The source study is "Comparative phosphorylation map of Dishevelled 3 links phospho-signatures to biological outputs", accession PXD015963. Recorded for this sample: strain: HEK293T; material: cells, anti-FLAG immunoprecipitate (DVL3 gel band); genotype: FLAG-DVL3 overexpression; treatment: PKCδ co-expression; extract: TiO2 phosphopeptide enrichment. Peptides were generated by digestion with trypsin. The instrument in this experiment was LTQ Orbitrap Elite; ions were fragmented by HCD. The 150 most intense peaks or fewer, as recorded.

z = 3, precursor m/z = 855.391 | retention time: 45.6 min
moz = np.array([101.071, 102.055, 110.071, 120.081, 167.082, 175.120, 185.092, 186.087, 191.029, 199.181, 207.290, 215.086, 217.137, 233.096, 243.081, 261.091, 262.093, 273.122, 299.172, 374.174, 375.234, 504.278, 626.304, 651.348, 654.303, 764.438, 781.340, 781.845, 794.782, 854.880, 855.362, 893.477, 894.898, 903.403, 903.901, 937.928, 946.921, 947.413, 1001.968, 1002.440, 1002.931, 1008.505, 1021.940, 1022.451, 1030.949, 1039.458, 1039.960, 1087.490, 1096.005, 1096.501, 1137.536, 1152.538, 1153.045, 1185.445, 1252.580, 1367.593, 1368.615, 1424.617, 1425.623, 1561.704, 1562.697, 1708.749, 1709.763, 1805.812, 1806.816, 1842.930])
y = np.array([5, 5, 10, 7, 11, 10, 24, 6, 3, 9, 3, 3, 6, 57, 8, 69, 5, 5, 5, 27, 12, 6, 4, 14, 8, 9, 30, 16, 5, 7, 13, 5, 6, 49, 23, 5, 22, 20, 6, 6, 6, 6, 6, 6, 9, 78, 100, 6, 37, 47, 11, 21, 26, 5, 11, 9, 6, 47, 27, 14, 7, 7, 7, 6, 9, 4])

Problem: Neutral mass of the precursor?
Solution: 2563.151 Da, where the mass equals 3 times (m/z − 1.00728).

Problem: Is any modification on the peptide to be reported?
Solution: No, none to report.

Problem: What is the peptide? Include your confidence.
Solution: EMLIGQSPFHGDDEDELFESIR [0.99]

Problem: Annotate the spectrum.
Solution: y18 2+ 13C at 1039.96 | y18 2+ at 1039.46 | b2 at 261.09 | a2 at 233.10 | y15 2+ at 903.40 | y12 at 1424.62 | y19 2+ 13C at 1096.50 | y19 2+ at 1096.01 | y13 2+ at 781.34 | y12 13C at 1425.62 | b3 at 374.17 | y20 2+ 13C at 1153.05 | int(SP) at 185.09 | y15 2+ 13C at 903.90 | y16 2+ at 946.92 | y20 2+ at 1152.54 | y13 2+ 13C at 781.85 | y13 at 1561.70 | y5 at 651.35 | y3 at 375.23 | y9 at 1137.54 | int(SP-H2O) at 167.08 | y10 at 1252.58 | imm H at 110.07 | y1 at 175.12 | b18 2+ at 1030.95 | y6 at 764.44 | y15 13C at 1806.82 | y11 at 1367.59 | b2-H2O at 243.08 | y14 at 1708.75 | imm F at 120.08 | y14 13C at 1709.76 | y13 13C at 1562.70 | y4 at 504.28 | y19-NH3 2+ at 1087.49 | y17-NH3 2+ at 1002.44 | y15-NH3 2+ at 894.90 | int(GQ) at 186.09 | y15 at 1805.81 | y8 at 1008.51 | b18-H2O 2+ at 1021.94 | y7 at 893.48 | b2 13C at 262.09 | a1 at 102.06 | int(GQS) at 273.12 | imm Q at 101.07 | int(IGQ) at 299.17 | y16-H2O 2+ at 937.93

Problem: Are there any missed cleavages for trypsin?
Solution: Count: 0.

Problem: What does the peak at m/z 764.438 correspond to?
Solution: m/z 764.438, ion y6, the last 6 residues (LFESIR), charge 1+.

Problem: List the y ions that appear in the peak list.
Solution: y1, y3, y4, y5, y6, y7, y8, y9, y10, y11, y12, y13, y14, y15, y16, y18, y19 and y20.